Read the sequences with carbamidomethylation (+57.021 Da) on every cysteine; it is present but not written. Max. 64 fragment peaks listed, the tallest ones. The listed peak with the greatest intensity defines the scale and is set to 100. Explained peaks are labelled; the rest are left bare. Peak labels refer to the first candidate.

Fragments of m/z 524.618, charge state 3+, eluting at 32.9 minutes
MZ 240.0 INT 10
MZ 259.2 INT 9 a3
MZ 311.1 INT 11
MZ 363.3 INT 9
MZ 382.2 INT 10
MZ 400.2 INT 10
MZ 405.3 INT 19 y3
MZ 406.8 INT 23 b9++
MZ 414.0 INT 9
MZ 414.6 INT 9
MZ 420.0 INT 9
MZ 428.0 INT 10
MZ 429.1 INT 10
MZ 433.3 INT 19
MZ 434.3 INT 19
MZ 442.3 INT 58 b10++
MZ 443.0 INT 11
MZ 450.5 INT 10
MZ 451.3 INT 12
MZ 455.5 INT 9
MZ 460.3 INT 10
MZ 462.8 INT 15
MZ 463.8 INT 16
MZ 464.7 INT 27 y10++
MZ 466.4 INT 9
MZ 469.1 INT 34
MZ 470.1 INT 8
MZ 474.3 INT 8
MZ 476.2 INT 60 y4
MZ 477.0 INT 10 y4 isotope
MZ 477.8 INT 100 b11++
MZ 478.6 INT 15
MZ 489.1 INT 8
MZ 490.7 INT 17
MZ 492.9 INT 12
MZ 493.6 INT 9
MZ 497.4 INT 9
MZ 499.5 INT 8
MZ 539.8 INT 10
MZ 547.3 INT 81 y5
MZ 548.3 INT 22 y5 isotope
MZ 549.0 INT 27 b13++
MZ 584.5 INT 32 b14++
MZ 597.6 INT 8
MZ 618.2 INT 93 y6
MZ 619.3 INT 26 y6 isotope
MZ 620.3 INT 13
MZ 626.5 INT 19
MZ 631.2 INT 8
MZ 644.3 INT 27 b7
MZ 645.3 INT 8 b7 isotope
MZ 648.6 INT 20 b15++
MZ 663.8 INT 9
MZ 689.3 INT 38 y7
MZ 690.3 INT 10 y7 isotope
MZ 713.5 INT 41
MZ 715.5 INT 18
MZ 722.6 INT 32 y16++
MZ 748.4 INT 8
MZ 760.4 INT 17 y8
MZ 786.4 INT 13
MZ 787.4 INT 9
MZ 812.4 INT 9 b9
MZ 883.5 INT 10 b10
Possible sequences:
#1 KTGKASAPAAAAAAKEE (99%)
Modifications: none; Formula: C66H114N20O24; Matched intensity: 60%; Backbone bonds with an ion: 9 of 16; Source protein: Non-histone chromosomal protein 6 (nhp6, P87057); Taxon: Schizosaccharomyces pombe

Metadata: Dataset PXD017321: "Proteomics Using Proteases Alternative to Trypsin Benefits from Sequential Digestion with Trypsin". Taxon: Schizosaccharomyces pombe OY26. Sample details: strain: oy26; material: whole cell lysate; extract: in-gel digest with GluC. The digestion used Glu-C. Spectra from LTQ Orbitrap Elite, fragmentation method CID. Fragment tolerance: 0.5 m/z.